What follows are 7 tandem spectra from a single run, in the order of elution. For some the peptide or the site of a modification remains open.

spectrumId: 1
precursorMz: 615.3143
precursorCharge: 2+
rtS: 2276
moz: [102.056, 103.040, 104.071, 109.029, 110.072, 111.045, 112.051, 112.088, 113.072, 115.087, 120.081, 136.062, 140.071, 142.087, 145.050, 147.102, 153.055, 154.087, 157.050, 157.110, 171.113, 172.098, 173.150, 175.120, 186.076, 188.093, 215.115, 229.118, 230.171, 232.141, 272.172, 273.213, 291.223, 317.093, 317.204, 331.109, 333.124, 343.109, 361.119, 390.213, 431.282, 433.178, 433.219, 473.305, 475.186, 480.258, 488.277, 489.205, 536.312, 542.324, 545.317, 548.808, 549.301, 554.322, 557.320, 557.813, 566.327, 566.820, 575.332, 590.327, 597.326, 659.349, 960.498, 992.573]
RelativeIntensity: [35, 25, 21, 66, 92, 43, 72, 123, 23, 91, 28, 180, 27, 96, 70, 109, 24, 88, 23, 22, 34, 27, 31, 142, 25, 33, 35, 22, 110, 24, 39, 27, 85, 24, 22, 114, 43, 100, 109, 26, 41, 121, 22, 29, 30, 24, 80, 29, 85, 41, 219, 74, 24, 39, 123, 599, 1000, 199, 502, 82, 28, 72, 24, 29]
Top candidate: (tmt)-SRS(ph)LSGTGR
Chance of being right: 0.95
Other contenders: none in contention
Modified residues: a TMT 6/10/11-plex tag on the N-terminus and phosphorylation on S3
Theoretical neutral mass: 1228.6128 Da
Explained intensity: 30%
Bond coverage: 6 of 8
Measured neutral mass: 1228.614 Da
Peak labels: {"112.09": "immonium R-NH3", "157.11": "y1-H2O", "175.12": "y1", "215.12": "y2-NH3", "230.17": "cleaved tag", "232.14": "y2", "317.20": "b1", "390.21": "y4", "473.31": "b2", "542.32": "b3-H3PO4", "566.33": "precursor-H3PO4++", "590.33": "y6", "659.35": "y7-H3PO4"}

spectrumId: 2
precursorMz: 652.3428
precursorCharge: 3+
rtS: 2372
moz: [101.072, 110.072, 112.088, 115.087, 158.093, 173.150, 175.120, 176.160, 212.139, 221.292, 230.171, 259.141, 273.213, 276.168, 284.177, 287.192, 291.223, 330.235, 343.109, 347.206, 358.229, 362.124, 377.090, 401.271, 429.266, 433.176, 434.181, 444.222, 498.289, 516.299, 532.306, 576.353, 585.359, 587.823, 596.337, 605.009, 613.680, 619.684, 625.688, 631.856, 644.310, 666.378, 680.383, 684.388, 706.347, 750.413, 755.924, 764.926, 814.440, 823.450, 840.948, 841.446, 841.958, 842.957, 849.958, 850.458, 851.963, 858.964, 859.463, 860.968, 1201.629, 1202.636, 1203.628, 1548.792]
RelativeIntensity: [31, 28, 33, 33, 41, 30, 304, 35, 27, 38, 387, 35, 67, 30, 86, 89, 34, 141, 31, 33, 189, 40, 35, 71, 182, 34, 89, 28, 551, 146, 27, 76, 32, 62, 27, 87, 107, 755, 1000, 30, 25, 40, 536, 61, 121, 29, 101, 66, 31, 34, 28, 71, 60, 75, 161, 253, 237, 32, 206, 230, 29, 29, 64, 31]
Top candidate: (tmt)-GAAS(ph)PAQK(tmt)GTSNATR
Chance of being right: 0.99
Other contenders: none in contention
Modified residues: a TMT 6/10/11-plex tag on the N-terminus, phosphorylation on S4 and a TMT 6/10/11-plex tag on K8
Theoretical neutral mass: 1954.0039 Da
Explained intensity: 52%
Bond coverage: 11 of 14
Measured neutral mass: 1954.007 Da
Peak labels: {"101.07": "immonium Q", "112.09": "immonium R-NH3", "158.09": "y1-NH3", "175.12": "y1", "230.17": "cleaved tag", "259.14": "y2-NH3", "276.17": "y2", "287.19": "b1", "330.24": "a2", "347.21": "y3", "358.23": "b2", "401.27": "a3", "429.27": "b3", "444.22": "y4-NH3", "498.29": "b4-H3PO4", "532.31": "y8++", "576.35": "b8-H3PO4++", "587.82": "y9-NH3++", "596.34": "y9++", "619.68": "precursor-H3PO4+++", "631.86": "y10++", "666.38": "b6-H3PO4", "680.38": "y11++", "706.35": "y7", "750.41": "y13-H3PO4++", "755.92": "b12-H3PO4++", "841.96": "b14-H3PO4++"}

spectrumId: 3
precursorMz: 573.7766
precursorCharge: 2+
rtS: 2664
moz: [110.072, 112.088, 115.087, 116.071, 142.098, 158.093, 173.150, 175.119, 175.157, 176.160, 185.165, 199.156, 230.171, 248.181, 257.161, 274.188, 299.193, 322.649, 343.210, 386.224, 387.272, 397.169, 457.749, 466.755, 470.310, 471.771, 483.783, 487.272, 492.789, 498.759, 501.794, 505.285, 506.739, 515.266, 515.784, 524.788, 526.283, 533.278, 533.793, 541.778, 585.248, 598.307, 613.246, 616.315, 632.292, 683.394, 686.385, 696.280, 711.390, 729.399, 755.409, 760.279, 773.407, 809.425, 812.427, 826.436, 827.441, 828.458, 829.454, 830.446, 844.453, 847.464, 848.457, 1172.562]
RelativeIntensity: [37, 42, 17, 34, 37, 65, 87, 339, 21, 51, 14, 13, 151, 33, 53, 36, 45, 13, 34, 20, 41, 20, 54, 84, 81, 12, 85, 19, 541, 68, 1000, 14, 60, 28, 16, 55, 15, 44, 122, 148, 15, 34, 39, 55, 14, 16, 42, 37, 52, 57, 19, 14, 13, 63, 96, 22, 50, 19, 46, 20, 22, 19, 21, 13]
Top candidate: (tmt)-S(ph)SEM(ox)LVR
Chance of being right: 0.95
Other contenders: none in contention
Modified residues: a TMT 6/10/11-plex tag on the N-terminus, phosphorylation on S1 and oxidation on M4
Theoretical neutral mass: 1145.5355 Da
Explained intensity: 28%
Bond coverage: 5 of 6
Measured neutral mass: 1145.539 Da
Peak labels: {"112.09": "immonium R-NH3", "158.09": "y1-NH3", "175.12": "y1", "230.17": "cleaved tag", "257.16": "y2-NH3", "274.19": "y2", "386.22": "b2-H3PO4", "387.27": "y3", "397.17": "b1", "470.31": "y4-CH4SO", "515.27": "b3-H3PO4", "524.79": "precursor-H3PO4++", "541.78": "precursor-CH4SO++", "585.25": "a3", "613.25": "b3", "686.39": "y6-CH4SO", "696.28": "b4-CH4SO", "760.28": "b4"}

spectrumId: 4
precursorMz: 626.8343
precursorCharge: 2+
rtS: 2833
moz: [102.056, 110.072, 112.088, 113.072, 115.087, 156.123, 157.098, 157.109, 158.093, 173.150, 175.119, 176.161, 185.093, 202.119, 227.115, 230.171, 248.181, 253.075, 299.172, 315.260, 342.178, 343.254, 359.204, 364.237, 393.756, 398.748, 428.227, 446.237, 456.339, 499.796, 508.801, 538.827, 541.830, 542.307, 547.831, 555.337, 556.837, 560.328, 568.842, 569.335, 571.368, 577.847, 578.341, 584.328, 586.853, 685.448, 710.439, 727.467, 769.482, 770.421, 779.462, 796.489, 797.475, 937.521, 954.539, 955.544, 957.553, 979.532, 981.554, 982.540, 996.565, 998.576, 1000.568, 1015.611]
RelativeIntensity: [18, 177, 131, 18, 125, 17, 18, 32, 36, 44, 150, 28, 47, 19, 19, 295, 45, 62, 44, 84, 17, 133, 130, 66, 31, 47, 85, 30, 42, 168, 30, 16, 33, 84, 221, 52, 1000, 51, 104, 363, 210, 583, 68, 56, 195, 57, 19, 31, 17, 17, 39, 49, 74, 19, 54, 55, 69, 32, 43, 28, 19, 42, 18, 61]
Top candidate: (tmt)-LLDRS(ph)PSR
Chance of being right: 0.99
Other contenders: none in contention
Modified residues: a TMT 6/10/11-plex tag on the N-terminus and phosphorylation on S5
Theoretical neutral mass: 1251.6539 Da
Explained intensity: 37%
Bond coverage: 6 of 7
Measured neutral mass: 1251.654 Da
Peak labels: {"112.09": "immonium R-NH3", "157.11": "y1-H2O", "158.09": "y1-NH3", "175.12": "y1", "230.17": "cleaved tag", "315.26": "a1", "342.18": "y3-NH3", "343.25": "b1", "359.20": "y3", "364.24": "b4++", "398.75": "b5-H3PO4++", "428.23": "y4-H3PO4", "456.34": "b2", "571.37": "b3", "577.85": "precursor-H3PO4++", "584.33": "y5-H3PO4", "710.44": "b4-NH3", "727.47": "b4", "796.49": "b5-H3PO4"}

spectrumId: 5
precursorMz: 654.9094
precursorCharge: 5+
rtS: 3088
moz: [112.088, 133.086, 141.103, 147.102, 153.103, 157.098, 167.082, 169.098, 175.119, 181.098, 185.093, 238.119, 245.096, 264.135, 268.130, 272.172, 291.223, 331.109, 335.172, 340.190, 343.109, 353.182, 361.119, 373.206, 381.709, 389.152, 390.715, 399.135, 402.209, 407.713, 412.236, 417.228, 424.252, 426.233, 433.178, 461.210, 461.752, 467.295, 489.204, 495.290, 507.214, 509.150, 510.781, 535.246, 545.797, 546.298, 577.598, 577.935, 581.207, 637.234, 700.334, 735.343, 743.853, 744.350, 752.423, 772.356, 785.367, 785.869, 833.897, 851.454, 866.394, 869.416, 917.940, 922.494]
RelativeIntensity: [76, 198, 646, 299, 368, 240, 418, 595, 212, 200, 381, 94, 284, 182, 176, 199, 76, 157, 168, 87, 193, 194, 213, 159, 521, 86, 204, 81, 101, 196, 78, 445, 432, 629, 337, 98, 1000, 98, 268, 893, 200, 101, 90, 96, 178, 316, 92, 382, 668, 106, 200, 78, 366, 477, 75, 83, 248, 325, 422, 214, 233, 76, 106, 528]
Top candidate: (tmt)-GHAPSTAAPAPSPAPM(ox)SS(ph)SVQSDEERQPR
Chance of being right: 0.30
Other contenders: (tmt)-GHAPSTAAPAPSPAPM(ox)SSS(ph)VQSDEERQPR (0.25); (tmt)-GHAPSTAAPAPSPAPM(ox)SSSVQS(ph)DEERQPR (0.25)
Positional isomers that this scan does not fully resolve.
Measured neutral mass: 3269.511 Da
Peak labels under the best match: {"112.09": "immonium R-NH3", "175.12": "y1", "272.17": "y2", "340.19": "b5++", "353.18": "internal PAPS", "381.71": "b6-H2O++", "390.72": "b6++", "407.71": "y6++", "417.23": "b7-H2O++", "424.25": "b2", "426.23": "b7++", "461.75": "b8++", "467.30": "a3", "495.29": "b3", "545.80": "b10++", "700.33": "y12-H3PO4++", "743.85": "y13-H3PO4++", "744.35": "y13-H3PO4++ M+1", "851.45": "b7", "922.49": "b8"}

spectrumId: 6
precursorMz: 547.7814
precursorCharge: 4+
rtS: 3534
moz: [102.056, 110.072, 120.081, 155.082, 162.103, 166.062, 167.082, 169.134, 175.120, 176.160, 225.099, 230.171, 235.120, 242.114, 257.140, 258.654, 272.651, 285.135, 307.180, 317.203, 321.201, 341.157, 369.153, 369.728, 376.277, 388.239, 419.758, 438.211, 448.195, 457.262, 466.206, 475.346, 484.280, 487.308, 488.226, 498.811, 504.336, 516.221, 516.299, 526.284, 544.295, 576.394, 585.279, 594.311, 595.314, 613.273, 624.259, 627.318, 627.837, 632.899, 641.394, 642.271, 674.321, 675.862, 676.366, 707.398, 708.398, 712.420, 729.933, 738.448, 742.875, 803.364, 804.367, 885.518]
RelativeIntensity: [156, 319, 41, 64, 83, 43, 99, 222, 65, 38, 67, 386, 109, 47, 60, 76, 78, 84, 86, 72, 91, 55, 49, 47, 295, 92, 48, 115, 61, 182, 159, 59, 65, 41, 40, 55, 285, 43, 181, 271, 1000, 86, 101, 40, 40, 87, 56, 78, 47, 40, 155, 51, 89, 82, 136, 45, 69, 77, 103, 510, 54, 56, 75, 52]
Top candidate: (tmt)-SAS(ph)SPVPGSSHFPHQK(tmt)
Chance of being right: 0.75
Other contenders: (tmt)-SASS(ph)PVPGSSHFPHQK(tmt) (0.20)
Positional isomers that this scan does not fully resolve.
Measured neutral mass: 2187.096 Da
Peak labels under the best match: {"110.07": "immonium H", "120.08": "immonium F", "155.08": "internal PG", "225.10": "internal SH", "230.17": "cleaved tag", "235.12": "internal PH", "242.11": "internal PGS", "257.14": "internal HF-CO", "285.14": "internal HF", "317.20": "b1", "321.20": "y3++", "369.15": "internal GSSH", "369.73": "y4++", "376.28": "y1", "388.24": "b2", "457.26": "b3-H3PO4", "466.21": "internal PGSSH", "487.31": "y2-NH3", "504.34": "y2", "544.30": "b4-H3PO4", "613.27": "internal PGSSHF", "624.26": "b4-H2O", "641.39": "y3", "642.27": "b4", "675.86": "y10++", "738.45": "y4", "885.52": "y5"}

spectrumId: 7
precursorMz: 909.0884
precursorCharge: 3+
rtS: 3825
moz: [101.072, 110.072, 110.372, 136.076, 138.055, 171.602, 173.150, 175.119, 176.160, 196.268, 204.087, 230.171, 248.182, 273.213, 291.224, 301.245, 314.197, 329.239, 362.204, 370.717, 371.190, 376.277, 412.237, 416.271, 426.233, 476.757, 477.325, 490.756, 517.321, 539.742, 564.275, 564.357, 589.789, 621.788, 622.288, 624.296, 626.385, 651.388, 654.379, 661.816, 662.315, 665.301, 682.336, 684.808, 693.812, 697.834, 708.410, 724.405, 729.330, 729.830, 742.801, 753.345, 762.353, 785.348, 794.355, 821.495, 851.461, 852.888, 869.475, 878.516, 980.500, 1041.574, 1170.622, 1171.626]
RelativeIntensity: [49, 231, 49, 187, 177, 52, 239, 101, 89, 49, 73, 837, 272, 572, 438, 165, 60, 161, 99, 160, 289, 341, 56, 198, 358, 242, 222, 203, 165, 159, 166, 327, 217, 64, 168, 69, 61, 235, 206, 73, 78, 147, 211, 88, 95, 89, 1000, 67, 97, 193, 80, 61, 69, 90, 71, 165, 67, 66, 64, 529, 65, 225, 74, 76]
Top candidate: (tmt)-VSTHS(ph)QEM(ox)DSGAEYGIGSSTK(tmt)
Chance of being right: 0.99
Other contenders: none in contention
Modified residues: a TMT 6/10/11-plex tag on the N-terminus, phosphorylation on S5, oxidation on M8 and a TMT 6/10/11-plex tag on K21
Theoretical neutral mass: 2724.2356 Da
Explained intensity: 61%
Bond coverage: 15 of 20
Measured neutral mass: 2724.243 Da
Peak labels: {"101.07": "immonium Q", "110.07": "immonium H", "136.08": "immonium Y", "230.17": "cleaved tag", "301.25": "a1", "329.24": "b1", "362.20": "b5-H3PO4++", "376.28": "y1", "416.27": "b2", "426.23": "b6-H3PO4++", "477.33": "y2", "490.76": "b7-H3PO4++", "517.32": "b3", "539.74": "b7++", "564.28": "b8-H3PO4++", "564.36": "y3", "621.79": "b9-H3PO4++", "626.39": "a4", "651.39": "y4", "654.38": "b4", "665.30": "b10-H3PO4++", "693.81": "b11-H3PO4++", "708.41": "y5", "729.33": "b12-H3PO4++", "742.80": "b11++", "821.50": "y6", "851.46": "b6-H3PO4", "878.52": "y7", "980.50": "b7-H3PO4", "1041.57": "y8", "1170.62": "y9", "1171.63": "y9 M+1"}

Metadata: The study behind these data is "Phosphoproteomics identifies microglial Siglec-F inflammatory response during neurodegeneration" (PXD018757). The sample was obtained from Mus musculus. Sample details: method: TMT labelled, phosphopeptide enrichment, LC-MS/MS. Enzymatic digestion was performed using trypsin. MS2 fragmentation method: HCD.